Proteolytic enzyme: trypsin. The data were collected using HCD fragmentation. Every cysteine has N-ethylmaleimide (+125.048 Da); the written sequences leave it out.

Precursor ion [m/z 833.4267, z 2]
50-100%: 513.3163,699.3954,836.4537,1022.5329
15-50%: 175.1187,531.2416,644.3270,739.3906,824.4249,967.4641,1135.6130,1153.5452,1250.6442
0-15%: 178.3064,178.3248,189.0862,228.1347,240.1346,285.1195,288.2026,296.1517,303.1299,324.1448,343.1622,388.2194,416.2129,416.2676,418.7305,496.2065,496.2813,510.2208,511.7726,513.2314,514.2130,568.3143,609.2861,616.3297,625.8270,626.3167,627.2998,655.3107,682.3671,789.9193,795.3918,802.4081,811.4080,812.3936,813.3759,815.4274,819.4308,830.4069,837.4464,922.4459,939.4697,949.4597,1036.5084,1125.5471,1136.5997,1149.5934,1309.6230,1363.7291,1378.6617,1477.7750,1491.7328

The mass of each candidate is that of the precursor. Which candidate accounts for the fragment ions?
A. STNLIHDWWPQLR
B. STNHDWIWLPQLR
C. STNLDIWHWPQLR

Result: C, STNLDIWHWPQLR.

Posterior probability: 99%
Peak labels: y1 (175.1187); b2 (189.0862); NL internal (228.1347); b3-H2O (285.1195); y2 (288.2026); WH-CO internal (296.1517); b3 (303.1299); WH internal (324.1448); NLD internal (343.1622); a4 (388.2194); b4 (416.2129); y3 (416.2676); y6^2 (418.7305); y7^2 (511.7726); b5-H2O (513.2314); y4 (513.3163); b5-NH3 (514.2130); b5 (531.2416); y8^2 (568.3143); a6 (616.3297); y9^2 (625.8270); b6-H2O (626.3167); b6-NH3 (627.2998); b6 (644.3270); y10^2 (682.3671); y5 (699.3954); y11^2 (739.3906); y12^2 (789.9193); a7 (802.4081); b7-H2O (812.3936); b7-NH3 (813.3759); y6-NH3 (819.4308); parent-H2O^2 (824.4249); b7 (830.4069); y6 (836.4537); a8 (939.4697); b8-H2O (949.4597); b8 (967.4641); y7 (1022.5329); a9 (1125.5471); y8 (1135.6130); b9 (1153.5452); y9 (1250.6442); y10 (1363.7291); b11 (1378.6617); y11 (1477.7750); b12 (1491.7328)